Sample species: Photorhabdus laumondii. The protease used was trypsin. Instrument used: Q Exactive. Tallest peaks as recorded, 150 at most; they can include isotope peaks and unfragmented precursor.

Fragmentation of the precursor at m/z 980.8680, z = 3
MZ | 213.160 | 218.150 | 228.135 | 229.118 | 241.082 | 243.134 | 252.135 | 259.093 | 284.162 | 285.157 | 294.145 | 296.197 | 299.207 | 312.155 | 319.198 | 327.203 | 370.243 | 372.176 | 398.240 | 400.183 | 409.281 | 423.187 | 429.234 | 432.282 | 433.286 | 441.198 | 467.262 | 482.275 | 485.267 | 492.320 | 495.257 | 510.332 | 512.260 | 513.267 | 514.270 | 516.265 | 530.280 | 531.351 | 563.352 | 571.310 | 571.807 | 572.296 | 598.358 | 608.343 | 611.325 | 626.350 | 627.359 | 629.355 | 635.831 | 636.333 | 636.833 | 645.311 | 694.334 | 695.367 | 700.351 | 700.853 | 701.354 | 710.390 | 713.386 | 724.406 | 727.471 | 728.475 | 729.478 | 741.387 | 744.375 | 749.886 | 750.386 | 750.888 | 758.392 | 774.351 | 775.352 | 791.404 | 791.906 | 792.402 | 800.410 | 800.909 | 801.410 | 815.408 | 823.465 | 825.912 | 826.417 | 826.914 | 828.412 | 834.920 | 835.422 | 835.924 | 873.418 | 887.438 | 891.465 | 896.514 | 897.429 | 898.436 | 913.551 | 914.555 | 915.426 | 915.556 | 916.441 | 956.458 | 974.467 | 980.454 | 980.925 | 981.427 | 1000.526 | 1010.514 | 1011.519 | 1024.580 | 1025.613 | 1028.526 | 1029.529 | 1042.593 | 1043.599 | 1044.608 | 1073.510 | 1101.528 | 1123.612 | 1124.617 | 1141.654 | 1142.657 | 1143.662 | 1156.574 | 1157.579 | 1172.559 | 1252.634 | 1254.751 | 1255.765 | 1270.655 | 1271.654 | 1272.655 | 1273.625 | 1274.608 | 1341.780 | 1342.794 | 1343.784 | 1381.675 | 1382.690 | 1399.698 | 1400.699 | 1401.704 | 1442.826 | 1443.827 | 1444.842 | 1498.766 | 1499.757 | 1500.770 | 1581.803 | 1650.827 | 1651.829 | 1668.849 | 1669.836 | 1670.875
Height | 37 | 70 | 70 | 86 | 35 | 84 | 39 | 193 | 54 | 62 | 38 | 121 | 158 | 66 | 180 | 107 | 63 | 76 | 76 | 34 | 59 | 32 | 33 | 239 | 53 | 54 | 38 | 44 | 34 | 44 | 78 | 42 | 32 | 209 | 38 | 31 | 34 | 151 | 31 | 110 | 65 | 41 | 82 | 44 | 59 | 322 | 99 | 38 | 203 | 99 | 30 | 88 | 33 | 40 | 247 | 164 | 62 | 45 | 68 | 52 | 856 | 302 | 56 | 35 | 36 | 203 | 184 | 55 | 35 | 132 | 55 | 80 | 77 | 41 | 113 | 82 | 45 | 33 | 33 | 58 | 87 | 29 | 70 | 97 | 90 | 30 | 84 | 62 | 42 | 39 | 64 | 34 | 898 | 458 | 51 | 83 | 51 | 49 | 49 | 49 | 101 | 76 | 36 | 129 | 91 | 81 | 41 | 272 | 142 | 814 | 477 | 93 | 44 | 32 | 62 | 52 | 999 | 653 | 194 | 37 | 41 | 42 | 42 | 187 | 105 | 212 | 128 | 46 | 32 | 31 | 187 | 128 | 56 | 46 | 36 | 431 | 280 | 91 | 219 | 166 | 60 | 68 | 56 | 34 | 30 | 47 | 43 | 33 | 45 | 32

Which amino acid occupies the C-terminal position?
K, that is, lysine.

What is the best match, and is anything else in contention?
* LGGVADISDSLLEEVTSLVEWPVVLTAK | confident, 99%

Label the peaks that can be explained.
y2 218.15; y3 319.20; y4 432.28; y5 531.35; y7 727.47; y8 913.55; y9 1042.59; y11 1254.75; y12 1341.78; y13 1442.83; b3 228.14; b4 327.20; b5 398.24; b6 513.27; b7 626.35; b8 713.39; b9 828.41; b11 1028.53; b13 1270.66; b14 1399.70; b15 1498.77; y9-H2O 1024.58; b6-H2O 495.26; b7-H2O 608.34; b8-H2O 695.37; b10-H2O 897.43; b11-H2O 1010.51; b13-H2O 1252.63; b14-H2O 1381.68; b16-H2O 1581.80; a4 299.21; a5 370.24; a6 485.27; a7 598.36; a9 800.41; a11 1000.53; int(LV) 213.16; int(DI) 229.12; int(EE-H2O) 241.08; int(LE) 243.13; int(EE) 259.09; int(GGVA) 285.16; int(PVV) 296.20; int(LEE) 372.18; int(PVVL) 409.28; int(DSLL) 429.23; int(WPVV) 482.28; int(PVVLT) 510.33; y4+i 433.29; b6+i 514.27; b7+i 627.36; y7+i 728.48; y7+2i 729.48; a9+i 801.41; b10-H2O+i 898.44; y8+i 914.56; y8+2i 915.56; b11-H2O+i 1011.52; b11+i 1029.53; y9+i 1043.60; y9+2i 1044.61; y11+i 1255.77; b13+i 1271.65; b13+2i 1272.66; y12+i 1342.79; y12+2i 1343.78; b14-H2O+i 1382.69; b14+i 1400.70; b14+2i 1401.70; y13+i 1443.83; y13+2i 1444.84; b15+i 1499.76; b15+2i 1500.77

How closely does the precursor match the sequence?
Calculated m/z: 980.8654; error: +2.7 ppm.

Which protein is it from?
Glycine--tRNA ligase beta subunit (glyS, Q7MB99), residues 237 to 264.